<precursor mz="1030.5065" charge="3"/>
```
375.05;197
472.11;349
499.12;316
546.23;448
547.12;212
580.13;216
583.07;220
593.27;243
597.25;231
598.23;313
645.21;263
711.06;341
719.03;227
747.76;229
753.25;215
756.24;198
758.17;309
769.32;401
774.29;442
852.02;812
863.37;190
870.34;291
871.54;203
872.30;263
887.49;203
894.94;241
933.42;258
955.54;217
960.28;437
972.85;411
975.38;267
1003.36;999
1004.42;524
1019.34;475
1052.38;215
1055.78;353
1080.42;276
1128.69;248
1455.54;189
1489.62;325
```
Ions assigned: 546.23 is y6, 645.21 is y7 +V, 774.29 is y8 +E, 887.49 is y9 +I, 1489.62 is y14, 769.32 is b6, 1003.36 is b8 +YA, 756.24 is y8-H2O, 870.34 is y9-NH3, 975.38 is a8, 547.12 is y6 isotope, 1004.42 is b8 isotope
Proposed sequence: RPSNWQYAPTNGEVVENEMIEVSGGVVK (90%)
Calculated monoisotopic mass: 3088.4924 Da
Intensity explained: 36%
Cleavages seen: 7 of 27
Precursor neutral mass: 3088.498 Da
Stretches of unproven order: R1-Q6, Y7-A8, P9-V14, V15-M19, S23-K28

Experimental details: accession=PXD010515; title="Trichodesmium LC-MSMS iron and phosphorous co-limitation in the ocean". Sample from Trichodesmium erythraeum IMS101. Sample conditions: strain: IMS101. For digestion, trypsin was used. Mass spectrometer: Orbitrap Fusion. Fragment tolerance: 0.5 m/z.